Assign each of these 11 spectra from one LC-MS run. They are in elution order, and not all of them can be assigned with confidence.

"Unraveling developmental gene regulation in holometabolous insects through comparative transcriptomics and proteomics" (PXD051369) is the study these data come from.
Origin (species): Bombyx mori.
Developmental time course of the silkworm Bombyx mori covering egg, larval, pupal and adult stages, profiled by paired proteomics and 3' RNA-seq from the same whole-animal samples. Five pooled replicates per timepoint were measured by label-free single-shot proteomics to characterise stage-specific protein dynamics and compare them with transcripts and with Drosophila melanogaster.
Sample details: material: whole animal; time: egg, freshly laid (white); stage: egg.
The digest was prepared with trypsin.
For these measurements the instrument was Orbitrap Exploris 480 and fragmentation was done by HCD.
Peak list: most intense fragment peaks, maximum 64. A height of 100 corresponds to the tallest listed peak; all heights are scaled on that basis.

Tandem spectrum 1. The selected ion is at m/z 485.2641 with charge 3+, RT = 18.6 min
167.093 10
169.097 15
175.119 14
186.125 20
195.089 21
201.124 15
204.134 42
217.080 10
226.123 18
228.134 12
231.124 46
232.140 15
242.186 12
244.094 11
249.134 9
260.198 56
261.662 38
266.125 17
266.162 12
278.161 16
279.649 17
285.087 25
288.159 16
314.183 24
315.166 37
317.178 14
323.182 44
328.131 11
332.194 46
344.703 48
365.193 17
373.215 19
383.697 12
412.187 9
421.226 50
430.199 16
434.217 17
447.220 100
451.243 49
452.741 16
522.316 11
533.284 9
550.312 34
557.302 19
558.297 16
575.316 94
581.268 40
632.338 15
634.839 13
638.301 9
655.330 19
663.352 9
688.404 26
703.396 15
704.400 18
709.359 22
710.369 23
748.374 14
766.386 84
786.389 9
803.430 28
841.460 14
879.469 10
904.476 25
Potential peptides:
1. K(cam)HGAVTDIKDQGK (confidence 40%)
2. (cam)-KHGAVTDIKDQGK (confidence 35%)
Assigned peaks (top candidate): 204.134 is y2, 332.194 is y3, 447.220 is y4, 575.316 is y5, 288.159 is y5++, 688.404 is y6, 344.703 is y6++, 803.430 is y7, 904.476 is y8, 452.741 is y8++, 634.839 is y12++, 323.182 is b2, 451.243 is b4, 226.123 is b4++, 550.312 is b5, 766.386 is b7, 383.697 is b7++, 879.469 is b8, 186.125 is y2-H2O, 314.183 is y3-H2O, 315.166 is y3-NH3, 430.199 is y4-NH3, 557.302 is y5-H2O, 558.297 is y5-NH3, 279.649 is y5-NH3++, 434.217 is b4-NH3, 533.284 is b5-NH3, 317.178 is b6-H2O++, 748.374 is b7-H2O, 522.316 is a5, 167.093 is int. HG-CO, 195.089 is int. HG, 201.124 is int. VT, 228.134 is int. GAV, 242.186 is int. IK, 244.094 is int. DQ, 266.125 is int. HGA, 365.193 is int. HGAV

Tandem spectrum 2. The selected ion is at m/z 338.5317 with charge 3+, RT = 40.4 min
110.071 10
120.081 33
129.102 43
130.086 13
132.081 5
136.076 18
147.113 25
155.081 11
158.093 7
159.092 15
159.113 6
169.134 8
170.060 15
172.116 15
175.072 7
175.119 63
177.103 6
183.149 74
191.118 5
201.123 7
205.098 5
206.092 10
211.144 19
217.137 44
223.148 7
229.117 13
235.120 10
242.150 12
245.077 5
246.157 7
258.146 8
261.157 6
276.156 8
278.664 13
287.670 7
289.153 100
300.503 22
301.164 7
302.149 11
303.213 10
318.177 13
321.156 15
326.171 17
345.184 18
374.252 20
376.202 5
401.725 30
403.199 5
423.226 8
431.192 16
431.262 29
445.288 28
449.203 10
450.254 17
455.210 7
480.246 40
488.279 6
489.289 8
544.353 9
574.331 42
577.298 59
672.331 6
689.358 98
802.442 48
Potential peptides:
1. LPLDEAAKR picked at isotope +1 (confidence 99%)
PTMs: none | Molecular formula: C44H77N13O14 | Backbone bonds with an ion: 8 of 8 | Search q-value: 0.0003 | Residues the ladder does not order: none
Assigned peaks: 175.119 is y1, 303.213 is y2, 374.252 is y3, 445.288 is y4, 223.148 is y4++, 574.331 is y5, 287.670 is y5++, 689.358 is y6, 345.184 is y6++, 802.442 is y7, 401.725 is y7++, 450.254 is y8++, 300.503 is y8+++, 211.144 is b2, 158.093 is y1-NH3, 278.664 is y5-H2O++, 672.331 is y6-NH3, 183.149 is a2, 201.123 is int. LD-CO, 229.117 is int. LD, 245.077 is int. DE, 326.171 is int. PLD, 455.210 is int. PLDE

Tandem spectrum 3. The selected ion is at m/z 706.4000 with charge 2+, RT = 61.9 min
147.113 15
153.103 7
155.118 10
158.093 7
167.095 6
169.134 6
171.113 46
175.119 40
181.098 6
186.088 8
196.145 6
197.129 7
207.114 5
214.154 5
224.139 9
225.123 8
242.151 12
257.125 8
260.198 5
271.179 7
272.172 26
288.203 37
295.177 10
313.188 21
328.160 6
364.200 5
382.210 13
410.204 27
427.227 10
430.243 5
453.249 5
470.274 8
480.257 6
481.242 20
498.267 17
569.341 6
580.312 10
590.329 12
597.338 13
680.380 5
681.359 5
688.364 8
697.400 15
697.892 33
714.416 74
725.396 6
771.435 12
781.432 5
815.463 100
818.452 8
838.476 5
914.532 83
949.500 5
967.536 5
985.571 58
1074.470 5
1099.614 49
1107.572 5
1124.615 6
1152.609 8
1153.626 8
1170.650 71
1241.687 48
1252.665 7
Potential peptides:
1. (ac)-KAANAVTPTVELR (confidence 90%)
PTMs: acetylation on the N-terminus | Molecular formula: C61H106N18O20 | Backbone bonds with an ion: 9 of 12 | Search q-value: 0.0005 | Residues the ladder does not order: P8-E11
Assigned peaks: 175.119 is y1, 288.203 is y2, 714.416 is y6, 815.463 is y7, 914.532 is y8, 985.571 is y9, 1099.614 is y10, 1170.650 is y11, 1241.687 is y12, 171.113 is b1, 242.151 is b2, 313.188 is b3, 427.227 is b4, 498.267 is b5, 597.338 is b6, 158.093 is y1-NH3, 271.179 is y2-NH3, 1153.626 is y11-NH3, 224.139 is b2-H2O, 225.123 is b2-NH3, 295.177 is b3-H2O, 410.204 is b4-NH3, 480.257 is b5-H2O, 481.242 is b5-NH3, 580.312 is b6-NH3, 680.380 is b7-H2O, 681.359 is b7-NH3, 1107.572 is b11-NH3, 214.154 is a2, 470.274 is a5, 569.341 is a6, 697.400 is p-H2O++, 697.892 is p-NH3++, 186.088 is int. AN, 257.125 is int. AAN, 328.160 is int. AANA

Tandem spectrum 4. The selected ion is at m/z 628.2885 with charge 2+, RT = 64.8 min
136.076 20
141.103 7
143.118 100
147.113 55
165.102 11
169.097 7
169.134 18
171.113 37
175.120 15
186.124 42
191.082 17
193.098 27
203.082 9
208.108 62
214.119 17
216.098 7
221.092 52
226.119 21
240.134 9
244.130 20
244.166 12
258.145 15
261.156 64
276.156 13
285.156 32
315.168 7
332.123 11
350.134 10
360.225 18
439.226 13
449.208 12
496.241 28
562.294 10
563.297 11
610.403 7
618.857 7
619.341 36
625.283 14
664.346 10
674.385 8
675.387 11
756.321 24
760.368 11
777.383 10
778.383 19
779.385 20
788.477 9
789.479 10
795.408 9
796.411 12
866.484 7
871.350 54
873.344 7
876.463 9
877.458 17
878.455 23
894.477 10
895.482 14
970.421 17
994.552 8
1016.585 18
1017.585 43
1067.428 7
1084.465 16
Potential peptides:
1. GLNVDMEGYEK picked at isotope +1 (confidence 99%)
PTMs: none | Molecular formula: C53H83N13O20S | Backbone bonds with an ion: 8 of 10 | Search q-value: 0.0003 | Protein: Alanine--tRNA ligase, cytoplasmic (P21894) | Residues the ladder does not order: G1-L2, G8-Y9
Assigned peaks: 147.113 is y1, 276.156 is y2, 496.241 is y4, 625.283 is y5, 756.321 is y6, 871.350 is y7, 970.421 is y8, 1084.465 is y9, 171.113 is b2, 285.156 is b3, 258.145 is y2-H2O, 1067.428 is y9-NH3, 143.118 is a2, 332.123 is int. EGY-H2O, 350.134 is int. EGY, 136.076 is imm(Y)

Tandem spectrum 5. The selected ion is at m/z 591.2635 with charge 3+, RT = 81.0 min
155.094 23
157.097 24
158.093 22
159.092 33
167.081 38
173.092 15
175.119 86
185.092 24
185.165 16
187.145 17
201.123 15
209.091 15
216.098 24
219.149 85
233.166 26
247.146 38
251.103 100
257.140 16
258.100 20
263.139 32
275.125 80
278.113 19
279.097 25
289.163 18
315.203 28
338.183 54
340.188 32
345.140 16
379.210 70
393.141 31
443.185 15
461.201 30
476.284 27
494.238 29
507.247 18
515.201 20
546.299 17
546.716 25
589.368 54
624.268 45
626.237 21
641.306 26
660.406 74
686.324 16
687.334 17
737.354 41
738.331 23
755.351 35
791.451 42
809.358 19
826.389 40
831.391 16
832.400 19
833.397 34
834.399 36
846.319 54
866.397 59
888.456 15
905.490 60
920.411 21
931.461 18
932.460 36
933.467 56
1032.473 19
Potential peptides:
1. NGDHMAYGVANFDGFR picked at isotope +1 (confidence 99%)
PTMs: none | Molecular formula: C77H107N23O24S | Backbone bonds with an ion: 8 of 15 | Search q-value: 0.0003 | Protein: Uncharacterized protein (101746510, A0A8R2DMK0) | Residues the ladder does not order: N1-A6, Y7-G8, G14-F15
Assigned peaks: 175.119 is y1, 379.210 is y3, 494.238 is y4, 641.306 is y5, 755.351 is y6, 826.389 is y7, 626.237 is b6, 846.319 is b8, 158.093 is y1-NH3, 738.331 is y6-NH3, 809.358 is y7-NH3

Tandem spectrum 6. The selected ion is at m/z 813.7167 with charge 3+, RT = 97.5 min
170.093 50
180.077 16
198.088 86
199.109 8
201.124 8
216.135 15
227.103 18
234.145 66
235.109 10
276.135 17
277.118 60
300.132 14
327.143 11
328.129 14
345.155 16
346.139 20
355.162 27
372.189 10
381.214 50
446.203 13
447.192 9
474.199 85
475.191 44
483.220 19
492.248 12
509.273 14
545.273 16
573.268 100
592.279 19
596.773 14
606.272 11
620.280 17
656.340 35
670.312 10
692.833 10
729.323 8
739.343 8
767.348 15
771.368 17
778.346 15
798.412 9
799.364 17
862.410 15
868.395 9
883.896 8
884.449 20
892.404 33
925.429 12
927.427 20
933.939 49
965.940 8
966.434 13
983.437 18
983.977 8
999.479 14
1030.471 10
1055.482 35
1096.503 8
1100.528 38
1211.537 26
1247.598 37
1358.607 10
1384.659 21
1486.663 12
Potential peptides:
1. QS(-h2o)FEVPEQQHFTDLDFQFSK (confidence 85%)
PTMs: dehydration on S2 | Molecular formula: C112H155N27O35 | Backbone bonds with an ion: 16 of 19 | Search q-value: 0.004 | Protein: Egg-specific protein (693022, Q17219) | Residues the ladder does not order: Q1-S2, P6-E7, S19-K20
Assigned peaks: 234.145 is y2, 381.214 is y3, 509.273 is y4, 656.340 is y5, 771.368 is y6, 884.449 is y7, 999.479 is y8, 1100.528 is y9, 1247.598 is y10, 1384.659 is y11, 692.833 is y11++, 933.939 is y15++, 198.088 is b2, 345.155 is b3, 474.199 is b4, 573.268 is b5, 799.364 is b7, 927.427 is b8, 1055.482 is b9, 596.773 is b10++, 778.346 is b13++, 892.404 is b15++, 965.940 is b16++, 216.135 is y2-H2O, 492.248 is y4-NH3, 925.429 is y15-NH3++, 180.077 is b2-H2O, 327.143 is b3-H2O, 328.129 is b3-NH3, 883.896 is b15-NH3++, 170.093 is a2, 446.203 is a4, 545.273 is a5, 199.109 is int. PE-CO, 227.103 is int. PE, 235.109 is int. FS, 276.135 is int. FQ, 277.118 is int. FE, 346.139 is int. S(-h2o)FE, 355.162 is int. PEQ, 483.220 is int. PEQQ, 620.280 is int. PEQQH, 767.348 is int. PEQQHF, 966.434 is b16++ isotope

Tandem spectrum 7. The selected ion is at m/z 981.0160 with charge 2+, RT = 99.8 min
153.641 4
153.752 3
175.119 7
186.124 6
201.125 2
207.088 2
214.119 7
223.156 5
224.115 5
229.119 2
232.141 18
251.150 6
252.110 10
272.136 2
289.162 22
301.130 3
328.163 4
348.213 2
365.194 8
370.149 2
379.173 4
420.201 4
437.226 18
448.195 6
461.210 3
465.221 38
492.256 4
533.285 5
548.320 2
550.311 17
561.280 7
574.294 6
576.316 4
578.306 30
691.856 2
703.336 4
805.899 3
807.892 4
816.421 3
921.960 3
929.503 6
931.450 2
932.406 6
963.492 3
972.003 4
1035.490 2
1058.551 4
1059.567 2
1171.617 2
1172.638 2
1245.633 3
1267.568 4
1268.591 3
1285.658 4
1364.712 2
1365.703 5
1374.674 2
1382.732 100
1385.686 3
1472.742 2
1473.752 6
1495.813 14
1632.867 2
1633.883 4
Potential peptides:
1. NVNHLPNLELLELGDNR picked at isotope +1 (confidence 99%)
PTMs: none | Molecular formula: C84H138N26O28 | Backbone bonds with an ion: 14 of 16 | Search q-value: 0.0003 | Residues the ladder does not order: N1-V2, G14-D15
Assigned peaks: 175.119 is y1, 289.162 is y2, 461.210 is y4, 574.294 is y5, 703.336 is y6, 816.421 is y7, 929.503 is y8, 1058.551 is y9, 1171.617 is y10, 1285.658 is y11, 1382.732 is y12, 1495.813 is y13, 1632.867 is y14, 214.119 is b2, 328.163 is b3, 465.221 is b4, 578.306 is b5, 272.136 is y2-NH3, 1364.712 is y12-H2O, 1365.703 is y12-NH3, 448.195 is b4-NH3, 561.280 is b5-NH3, 186.124 is a2, 437.226 is a4, 550.311 is a5, 972.003 is p-NH3++, 223.156 is int. HL-CO, 224.115 is int. NH-CO, 251.150 is int. HL, 252.110 is int. NH, 365.194 is int. NHL, 1633.883 is y14 isotope

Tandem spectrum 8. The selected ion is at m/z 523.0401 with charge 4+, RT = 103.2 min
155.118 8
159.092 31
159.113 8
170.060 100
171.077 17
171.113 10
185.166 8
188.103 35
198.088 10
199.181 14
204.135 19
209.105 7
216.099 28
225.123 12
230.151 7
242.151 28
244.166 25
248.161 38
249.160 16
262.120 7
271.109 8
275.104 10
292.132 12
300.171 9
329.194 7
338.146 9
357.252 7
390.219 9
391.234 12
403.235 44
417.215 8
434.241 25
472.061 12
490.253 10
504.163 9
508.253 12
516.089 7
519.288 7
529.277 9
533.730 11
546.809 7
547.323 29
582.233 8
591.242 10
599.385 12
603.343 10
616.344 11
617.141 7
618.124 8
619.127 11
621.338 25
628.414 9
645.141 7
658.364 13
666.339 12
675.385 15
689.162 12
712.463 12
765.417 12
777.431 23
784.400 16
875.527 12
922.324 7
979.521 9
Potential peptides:
1. AHEIGLYVLLDVVHSHASK picked at isotope +1 (confidence 90%)
PTMs: none | Molecular formula: C95H150N26O27 | Backbone bonds with an ion: 9 of 18 | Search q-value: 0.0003 | Protein: 1,4-alpha-glucan branching enzyme (A0A8R2GAR6) | Residues the ladder does not order: A1-H2, I4-G5, D11-V13, S15-K19
Assigned peaks: 529.277 is y5, 666.339 is y6, 490.253 is y9++, 603.343 is y11++, 209.105 is b2, 338.146 is b3, 508.253 is b5, 621.338 is b6, 784.400 is b7

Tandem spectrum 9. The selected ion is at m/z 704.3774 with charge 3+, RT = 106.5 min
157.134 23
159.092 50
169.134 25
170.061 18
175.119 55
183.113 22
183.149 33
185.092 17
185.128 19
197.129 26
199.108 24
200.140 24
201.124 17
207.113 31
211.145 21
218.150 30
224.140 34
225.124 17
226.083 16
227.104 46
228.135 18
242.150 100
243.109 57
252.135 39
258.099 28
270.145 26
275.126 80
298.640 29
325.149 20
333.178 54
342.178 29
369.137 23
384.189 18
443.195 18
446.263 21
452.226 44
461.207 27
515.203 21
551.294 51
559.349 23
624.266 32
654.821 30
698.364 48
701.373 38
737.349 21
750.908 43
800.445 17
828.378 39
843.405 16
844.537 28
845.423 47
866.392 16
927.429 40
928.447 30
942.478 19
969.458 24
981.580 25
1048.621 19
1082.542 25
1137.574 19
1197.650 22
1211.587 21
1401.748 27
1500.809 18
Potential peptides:
1. (ac)-NLNQVVGFSEHSVVLLGEK (confidence 55%)
Assigned peaks: 333.178 is y3, 446.263 is y4, 559.349 is y5, 981.580 is y9, 1197.650 is y11, 1401.748 is y13, 701.373 is y13++, 1500.809 is y14, 750.908 is y14++, 800.445 is y15++, 270.145 is b2, 384.189 is b3, 252.135 is b2-H2O, 242.150 is a2, 342.178 is int. NQV

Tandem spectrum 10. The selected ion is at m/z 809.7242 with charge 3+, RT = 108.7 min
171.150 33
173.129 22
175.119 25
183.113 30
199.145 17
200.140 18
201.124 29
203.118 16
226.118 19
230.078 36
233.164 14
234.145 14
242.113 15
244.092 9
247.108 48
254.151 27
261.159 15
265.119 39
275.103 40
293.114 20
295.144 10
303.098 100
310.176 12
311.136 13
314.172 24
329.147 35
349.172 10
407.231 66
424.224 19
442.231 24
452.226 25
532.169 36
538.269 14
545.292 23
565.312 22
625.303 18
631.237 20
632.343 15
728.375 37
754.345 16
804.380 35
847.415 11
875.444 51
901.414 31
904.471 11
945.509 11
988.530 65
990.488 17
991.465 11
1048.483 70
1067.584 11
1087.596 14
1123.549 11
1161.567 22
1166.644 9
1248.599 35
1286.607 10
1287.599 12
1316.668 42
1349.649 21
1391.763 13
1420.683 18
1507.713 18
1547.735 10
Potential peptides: none found

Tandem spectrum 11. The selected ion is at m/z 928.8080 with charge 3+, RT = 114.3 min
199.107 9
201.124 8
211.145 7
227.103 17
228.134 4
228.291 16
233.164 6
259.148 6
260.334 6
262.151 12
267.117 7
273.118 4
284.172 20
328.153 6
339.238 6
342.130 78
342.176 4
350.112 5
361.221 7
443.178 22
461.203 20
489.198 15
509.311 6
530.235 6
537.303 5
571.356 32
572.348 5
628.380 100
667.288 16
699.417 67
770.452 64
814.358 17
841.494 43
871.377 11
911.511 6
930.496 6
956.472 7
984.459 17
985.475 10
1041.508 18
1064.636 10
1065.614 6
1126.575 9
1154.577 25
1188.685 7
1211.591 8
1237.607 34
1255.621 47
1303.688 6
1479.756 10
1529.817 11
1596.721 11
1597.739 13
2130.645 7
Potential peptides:
1. (+26)-LM(ox)DQHFGLGLTPEDFLSAAAGPLVSR (confidence 80%)
Assigned peaks: 262.151 is y2, 361.221 is y3, 571.356 is y5, 628.380 is y6, 699.417 is y7, 770.452 is y8, 841.494 is y9, 1188.685 is y12, 1303.688 is y13, 1529.817 is y15, 530.235 is b4, 667.288 is b5, 814.358 is b6, 871.377 is b7, 984.459 is b8, 1154.577 is b10, 1255.621 is b11, 1596.721 is b14, 911.511 is y10-NH3, 1237.607 is b11-H2O, 259.148 is a2, 956.472 is a8, 1126.575 is a10, 199.107 is int. TP, 201.124 is int. LS, 211.145 is int. PL, 227.103 is int. PE, 228.134 is int. GLG, 328.153 is int. TPE, 342.130 is int. PED, 443.178 is int. TPED, 489.198 is int. PEDF